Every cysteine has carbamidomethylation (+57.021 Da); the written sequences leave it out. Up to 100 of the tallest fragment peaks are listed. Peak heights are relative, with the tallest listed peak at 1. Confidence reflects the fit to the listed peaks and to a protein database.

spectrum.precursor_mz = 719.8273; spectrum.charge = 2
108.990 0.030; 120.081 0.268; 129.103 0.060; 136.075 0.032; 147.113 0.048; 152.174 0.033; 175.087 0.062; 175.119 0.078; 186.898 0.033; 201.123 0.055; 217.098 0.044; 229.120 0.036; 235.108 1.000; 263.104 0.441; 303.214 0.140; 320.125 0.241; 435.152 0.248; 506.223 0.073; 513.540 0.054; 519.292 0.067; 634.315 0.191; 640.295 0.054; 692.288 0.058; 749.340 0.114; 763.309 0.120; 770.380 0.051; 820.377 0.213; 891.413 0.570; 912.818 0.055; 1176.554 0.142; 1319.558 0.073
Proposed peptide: DFGDIAADDTDRK
Estimated confidence: 99%
Close rivals: none close
Matched intensity: 82% | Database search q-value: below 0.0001 | From protein: C4-type zinc finger protein, DksA/TraR family (FUT82_03930, A0A0B7GXE2) | Residues: 42-54 | Neutral mass: 1437.640 Da
Identified fragments:
F immonium 120.081
y1-H2O 129.103
y1 147.113
int. DI-CO 201.123
int. DI 229.120
a2 235.108
b2 263.104
y2 303.214
b3 320.125
b4 435.152
y4 519.292
y5 634.315
y6 749.340
y7 820.377
y8 891.413
y11 1176.554

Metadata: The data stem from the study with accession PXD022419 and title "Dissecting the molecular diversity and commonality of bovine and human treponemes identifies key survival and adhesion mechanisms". Conditions of this sample: material: cell pellet. Digestion protease: trypsin. Instrument used: Q Exactive.